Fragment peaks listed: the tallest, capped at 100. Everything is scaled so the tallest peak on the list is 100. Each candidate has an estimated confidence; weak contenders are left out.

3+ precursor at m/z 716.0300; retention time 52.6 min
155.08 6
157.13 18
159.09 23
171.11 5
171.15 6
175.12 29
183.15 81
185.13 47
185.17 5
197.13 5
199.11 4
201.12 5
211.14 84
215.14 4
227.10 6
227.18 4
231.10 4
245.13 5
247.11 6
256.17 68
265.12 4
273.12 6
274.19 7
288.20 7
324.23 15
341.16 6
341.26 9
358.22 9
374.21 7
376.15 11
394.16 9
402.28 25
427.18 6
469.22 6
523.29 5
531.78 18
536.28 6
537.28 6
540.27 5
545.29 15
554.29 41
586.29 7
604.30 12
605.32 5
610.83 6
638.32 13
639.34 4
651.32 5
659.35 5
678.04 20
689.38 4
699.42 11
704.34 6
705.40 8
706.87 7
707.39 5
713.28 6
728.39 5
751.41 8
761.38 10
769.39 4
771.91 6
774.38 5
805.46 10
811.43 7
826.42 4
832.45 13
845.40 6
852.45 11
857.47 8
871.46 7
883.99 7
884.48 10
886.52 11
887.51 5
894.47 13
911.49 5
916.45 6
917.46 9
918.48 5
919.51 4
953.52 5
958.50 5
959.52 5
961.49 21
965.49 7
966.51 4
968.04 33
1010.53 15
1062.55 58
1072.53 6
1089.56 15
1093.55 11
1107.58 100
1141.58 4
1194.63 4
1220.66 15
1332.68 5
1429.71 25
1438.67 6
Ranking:
- PIYTELPGWQEDLSDVRK [99%]
Mods: none | Chemical formula: C97H148N24O31 | Error: -2.8 ppm | Intensity explained: 31% | Cleavages seen: 9 of 17 | Source protein: Adenylosuccinate synthetase (purA, Q0RBA3) | Residues: 368-385 | Neutral mass: 2145.068 Da | Residues whose order the peaks leave open: P1-I2, T4-E5, P7-G8, D12-D15, V16-K18
Peaks accounted for:
ion	m/z
y3	402.28
y7	832.45
y8	961.49
y9	1089.56
y9++	545.29
y10++	638.32
y12	1429.71
y13++	771.91
b2	211.14
b3	374.21
b5	604.30
b8	871.46
y6-H2O	699.42
y9-NH3	1072.53
y9-H2O++	536.28
b5-H2O	586.29
a2	183.15
int YTE-H2O	376.15
int YTE	394.16
int PGWQ	469.22
immonium W	159.09

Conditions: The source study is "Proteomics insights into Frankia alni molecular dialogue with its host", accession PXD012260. Biological source: Frankia alni ACN14a. Recorded for this sample: strain: ACN14a. Digestion enzyme: trypsin. The instrument in this experiment was Q Exactive.